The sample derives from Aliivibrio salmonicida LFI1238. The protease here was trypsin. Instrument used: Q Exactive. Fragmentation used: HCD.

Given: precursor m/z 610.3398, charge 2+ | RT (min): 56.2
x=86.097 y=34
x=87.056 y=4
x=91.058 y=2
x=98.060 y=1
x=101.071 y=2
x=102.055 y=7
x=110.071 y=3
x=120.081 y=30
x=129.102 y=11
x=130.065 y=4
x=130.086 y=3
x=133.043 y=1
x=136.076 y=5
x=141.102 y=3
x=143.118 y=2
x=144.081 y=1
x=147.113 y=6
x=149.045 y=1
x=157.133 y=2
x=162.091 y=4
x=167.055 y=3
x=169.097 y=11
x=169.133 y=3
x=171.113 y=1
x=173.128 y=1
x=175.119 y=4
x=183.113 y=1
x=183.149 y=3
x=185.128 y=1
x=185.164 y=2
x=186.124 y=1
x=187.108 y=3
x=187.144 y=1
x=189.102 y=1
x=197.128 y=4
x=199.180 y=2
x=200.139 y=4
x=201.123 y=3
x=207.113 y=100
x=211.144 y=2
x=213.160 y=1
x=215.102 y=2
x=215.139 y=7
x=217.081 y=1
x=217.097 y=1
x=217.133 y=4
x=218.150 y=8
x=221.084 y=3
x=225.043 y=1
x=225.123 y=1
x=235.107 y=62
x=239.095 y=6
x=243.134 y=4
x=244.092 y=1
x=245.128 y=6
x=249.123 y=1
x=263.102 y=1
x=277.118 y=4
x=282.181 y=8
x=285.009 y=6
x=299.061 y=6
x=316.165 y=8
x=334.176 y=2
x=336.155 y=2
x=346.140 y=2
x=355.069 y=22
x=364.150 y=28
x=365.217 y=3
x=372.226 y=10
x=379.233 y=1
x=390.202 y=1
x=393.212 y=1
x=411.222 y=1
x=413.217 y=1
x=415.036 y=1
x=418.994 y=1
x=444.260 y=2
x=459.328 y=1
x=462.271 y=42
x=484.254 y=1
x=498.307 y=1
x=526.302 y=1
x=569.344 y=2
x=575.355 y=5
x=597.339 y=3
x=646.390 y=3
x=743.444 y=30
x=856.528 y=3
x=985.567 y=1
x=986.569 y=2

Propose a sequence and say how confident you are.
SFELPALPFAK 0.99

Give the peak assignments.
86.097 immonium L/I | 102.055 immonium E | 120.081 immonium F | 129.102 y1-H2O | 130.086 y1-NH3 | 141.102 internal-PA-CO | 147.113 y1 | 157.133 internal-AL-CO | 169.097 internal-PA | 183.149 internal-LP-CO | 185.128 internal-AL | 200.139 y2-H2O | 201.123 y2-NH3 | 207.113 a2 | 211.144 internal-LP | 215.139 internal-EL-CO | 217.097 b2-H2O | 217.133 internal-PF-CO | 218.150 y2 | 225.123 internal-EL-H2O | 235.107 b2 | 243.134 internal-EL | 245.128 internal-PF | 249.123 internal-FE-CO | 277.118 internal-FE | 282.181 internal-LPA | 316.165 internal-PFA | 336.155 a3 | 346.140 b3-H2O | 364.150 b3 | 365.217 y3 | 372.226 y7^2+ | 379.233 internal-PALP | 390.202 internal-FEL | 411.222 internal-ELPA | 444.260 y4-H2O | 462.271 y4 | 526.302 internal-PALPF | 575.355 y5 | 597.339 internal-PALPFA | 646.390 y6 | 743.444 y7 | 856.528 y8 | 985.567 y9 | 986.569 y9 iso1

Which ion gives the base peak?
The ion observed at m/z 207.113 is a2. It represents the first 2 residues (SF), charge 1+, minus CO.